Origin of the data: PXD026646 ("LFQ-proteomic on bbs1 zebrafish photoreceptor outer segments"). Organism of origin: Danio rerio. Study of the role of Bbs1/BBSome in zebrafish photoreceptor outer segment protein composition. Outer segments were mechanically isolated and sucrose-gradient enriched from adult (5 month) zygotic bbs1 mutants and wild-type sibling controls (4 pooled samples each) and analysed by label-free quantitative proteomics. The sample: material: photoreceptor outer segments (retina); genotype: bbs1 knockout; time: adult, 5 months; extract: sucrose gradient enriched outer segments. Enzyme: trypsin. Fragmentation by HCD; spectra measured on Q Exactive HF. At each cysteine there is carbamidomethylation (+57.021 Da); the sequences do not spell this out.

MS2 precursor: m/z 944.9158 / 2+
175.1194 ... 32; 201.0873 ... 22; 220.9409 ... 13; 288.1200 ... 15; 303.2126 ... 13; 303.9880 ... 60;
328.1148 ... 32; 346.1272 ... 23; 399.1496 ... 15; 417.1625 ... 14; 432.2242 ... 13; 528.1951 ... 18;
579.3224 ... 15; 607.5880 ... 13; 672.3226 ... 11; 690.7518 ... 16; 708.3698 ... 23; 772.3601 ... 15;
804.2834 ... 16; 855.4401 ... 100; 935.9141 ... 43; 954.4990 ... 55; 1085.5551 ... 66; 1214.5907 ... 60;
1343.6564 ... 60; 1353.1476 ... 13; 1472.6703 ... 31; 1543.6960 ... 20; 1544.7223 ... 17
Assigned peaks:
  175.1194 y1 +R
  303.2126 y2 +K
  579.3224 y4 +EF
  708.3698 y5 +E
  855.4401 y6 +F
  954.4990 y7 +V
  1085.5551 y8 +M
  1214.5907 y9 +E
  1343.6564 y10 +E
  672.3226 y10 2+
  1472.6703 y11 +E
  1543.6960 y12 +A
  772.3601 y12 2+
  346.1272 b3 +ESE
  417.1625 b4 +A
  804.2834 b7 +EEE
  328.1148 b3-H2O
  399.1496 b4-H2O
  528.1951 b5-H2O
  935.9141 prec-H2O 2+
  201.0873 int(EA)
  288.1200 int(SEA)
Candidate peptides:
1) ESEAEEEMVFEEFKR [0.99]
Elemental formula: C81H121N19O31S
Theoretical neutral mass: 1887.8197 Da
Cleavages seen: 11 of 14
Source protein: S-arrestin (saga, Q6NUV2)
Protein's organism: Danio rerio
Precursor neutral mass: 1887.817 Da
Stretches of unproven order: E1-E3, E12-F13